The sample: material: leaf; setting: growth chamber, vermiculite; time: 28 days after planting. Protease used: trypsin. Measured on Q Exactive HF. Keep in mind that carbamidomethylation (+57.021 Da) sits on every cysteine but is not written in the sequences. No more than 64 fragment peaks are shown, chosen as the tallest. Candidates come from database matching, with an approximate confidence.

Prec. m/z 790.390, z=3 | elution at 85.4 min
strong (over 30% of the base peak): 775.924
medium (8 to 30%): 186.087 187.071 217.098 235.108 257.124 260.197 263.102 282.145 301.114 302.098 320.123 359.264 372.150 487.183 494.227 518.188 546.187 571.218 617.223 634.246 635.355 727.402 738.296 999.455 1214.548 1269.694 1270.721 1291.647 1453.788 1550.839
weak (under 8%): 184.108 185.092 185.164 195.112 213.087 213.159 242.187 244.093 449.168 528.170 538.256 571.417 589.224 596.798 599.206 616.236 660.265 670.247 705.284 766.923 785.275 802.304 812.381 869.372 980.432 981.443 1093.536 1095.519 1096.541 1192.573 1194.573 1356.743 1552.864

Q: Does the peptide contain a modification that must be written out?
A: Nope.

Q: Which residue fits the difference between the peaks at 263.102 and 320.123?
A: The peaks are 57.021 apart, matching glycine (G) with residue mass 57.021.

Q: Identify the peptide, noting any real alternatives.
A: FDGENAANPPSPDEDNKLVVLK, probability 99%

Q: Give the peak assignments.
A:
185.092	PS internal
185.164	LV-CO internal
186.087	NA internal
187.071	GE internal
195.112	PP internal
213.087	PD internal
213.159	LV internal
235.108	a2
242.187	y2-H2O
244.093	EN internal
257.124	NAA internal
260.197	y2
263.102	b2
282.145	PPS internal
301.114	GEN internal
302.098	DGE internal
320.123	b3
359.264	y3
372.150	GENA internal
449.168	b4
494.227	PPSPD internal
546.187	b5-NH3
571.417	y5
616.236	b6-H2O
617.223	b6-NH3
634.246	b6
635.355	y11²⁺
705.284	b7
727.402	y13²⁺
766.923	y14-H2O²⁺
775.924	y14²⁺
802.304	b8-NH3
1269.694	y11
1356.743	y12
1453.788	y13
1550.839	y14

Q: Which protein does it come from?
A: Superoxide dismutase (SODB2, I1LCI3), residues 163 to 184.

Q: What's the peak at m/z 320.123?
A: The peak at m/z 320.123 comes from b3, that is, the first 3 residues (FDG), charge 1+.

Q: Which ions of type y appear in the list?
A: y2, y3, y5, y11, y12, y13 and y14.